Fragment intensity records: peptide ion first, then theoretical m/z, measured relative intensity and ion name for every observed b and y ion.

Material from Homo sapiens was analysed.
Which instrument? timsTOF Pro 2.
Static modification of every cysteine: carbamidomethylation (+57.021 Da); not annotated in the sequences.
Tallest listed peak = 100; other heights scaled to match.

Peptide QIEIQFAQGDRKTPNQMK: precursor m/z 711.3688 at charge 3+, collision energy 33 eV
242.150	44	b2
278.153	10	y2
371.193	100	b3
484.277	22	b4
501.779	19	y8++
520.255	9	y4
559.293	42	y9++
617.308	21	y5
651.833	9	y11++
687.351	21	y12++
718.355	26	y6
760.886	44	y13++
824.915	33	y14++
881.457	10	y15++
945.978	40	y16++
1015.521	18	b9
1174.600	30	y10
1648.822	20	y14

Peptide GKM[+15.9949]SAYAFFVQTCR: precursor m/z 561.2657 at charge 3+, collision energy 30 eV
332.166	8	y5++
335.150	13	y2
436.197	44	y3
491.228	23	b5
564.256	63	y4
654.292	6	b6
663.324	100	y5
725.329	25	b7
810.393	12	y6
872.397	15	b8
957.461	19	y7
1019.466	44	b9
1028.498	19	y8

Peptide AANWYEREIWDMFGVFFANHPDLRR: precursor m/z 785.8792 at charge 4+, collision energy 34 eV
257.124	33	b3
397.225	24	y6++
443.204	9	b4
444.304	28	y3
446.209	7	b7++
454.246	35	y7++
489.765	37	y8++
510.730	54	b8++
563.299	39	y9++
567.272	35	b9++
606.267	8	b5
636.833	67	y10++
656.384	37	y5
660.312	39	b10++
686.368	81	y11++
714.878	100	y12++
717.826	34	b11++
788.413	48	y13++
853.933	54	y14++
911.446	58	y15++
1004.486	78	y16++
1020.453	8	b8
1061.028	60	y17++
1117.512	10	b18++
1133.537	27	b9
1319.617	8	b10
1434.644	45	b11

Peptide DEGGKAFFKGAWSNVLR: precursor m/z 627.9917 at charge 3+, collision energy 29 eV
245.077	30	b2
353.164	38	b7++
359.120	47	b4
387.271	24	y3
501.314	51	y4
515.793	44	y9++
519.256	38	b10++
558.252	19	b6
588.346	66	y5
589.327	24	y10++
662.862	23	y11++
691.330	17	b13++
698.380	62	y12++
705.320	41	b7
762.428	31	y13++
774.426	33	y6
790.938	53	y14++
819.449	100	y15++
845.463	9	y7
852.389	20	b8
902.484	38	y8
1108.542	9	b11
1324.716	19	y11

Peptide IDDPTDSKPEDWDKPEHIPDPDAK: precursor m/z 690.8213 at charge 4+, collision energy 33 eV
430.230	41	y4
642.309	100	y6
755.393	64	y7
944.939	34	y16++
1272.064	46	b22++

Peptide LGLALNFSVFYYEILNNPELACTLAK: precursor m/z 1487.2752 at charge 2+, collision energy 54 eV
776.433	93	y7
915.530	37	b9
1225.662	44	b11
1230.615	100	y11
1630.852	100	b14

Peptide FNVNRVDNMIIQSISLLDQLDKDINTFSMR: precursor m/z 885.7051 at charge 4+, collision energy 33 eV
306.159	30	y2
393.191	31	y3
540.260	23	y4
545.759	100	b9++
556.282	48	y9++
602.301	53	b10++
631.331	34	b5
641.308	42	y5
658.843	12	b11++
722.872	44	b12++
730.399	11	b6
734.367	33	y12++
755.350	57	y6
766.388	29	b13++
791.880	48	y13++
848.422	29	y14++
866.446	44	b15++
868.435	12	y7
904.964	27	y15++
948.480	82	y16++
959.469	12	b8
983.461	14	y8
1005.022	43	y17++
1037.043	12	b18++
1048.538	48	y18++
1090.510	22	b9
1112.568	47	y19++
1169.110	61	y20++
1203.594	54	b10
1226.583	27	y10
1336.689	43	b23++
1393.231	81	b24++

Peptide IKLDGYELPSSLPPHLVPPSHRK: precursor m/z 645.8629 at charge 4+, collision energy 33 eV
361.209	31	y6++
410.216	30	b7++
440.273	10	y3
527.305	6	y4
527.319	10	b5
535.815	21	y9++
558.800	18	b10++
584.341	25	y10++
624.358	11	y5
632.867	100	y11++
689.409	26	y12++
690.382	11	b6
721.410	20	y6
732.925	14	y13++
776.441	10	y14++
819.425	22	b7
820.479	24	y7
824.968	23	y15++
932.509	5	b8
933.563	10	y8
946.031	5	y17++
1070.622	12	y9
1113.587	5	y20++
1167.675	5	y10
1203.626	18	b11
1217.666	22	b22++
1264.727	24	y11

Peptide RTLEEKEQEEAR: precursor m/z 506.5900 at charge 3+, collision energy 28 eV
246.156	70	y2
375.199	97	y3
443.735	100	b7++
500.283	83	b4
504.241	35	y4
629.325	32	b5
632.300	45	y5
636.807	14	b10++
757.420	32	b6
761.342	36	y6

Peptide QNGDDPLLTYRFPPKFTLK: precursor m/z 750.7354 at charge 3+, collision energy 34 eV
361.245	11	y3
415.157	21	b4
415.760	74	y7++
489.295	10	y8++
508.313	9	y4
530.184	25	b5
567.345	33	y9++
648.877	46	y10++
699.401	40	y11++
733.461	25	y6
755.943	21	y12++
812.485	39	y13++
830.513	43	y7
853.405	10	b8
861.011	93	y14++
918.525	100	y15++
976.038	54	y16++
977.582	30	y8
1004.549	58	y17++
1052.547	36	b18++
1061.570	42	y18++
1117.516	21	b10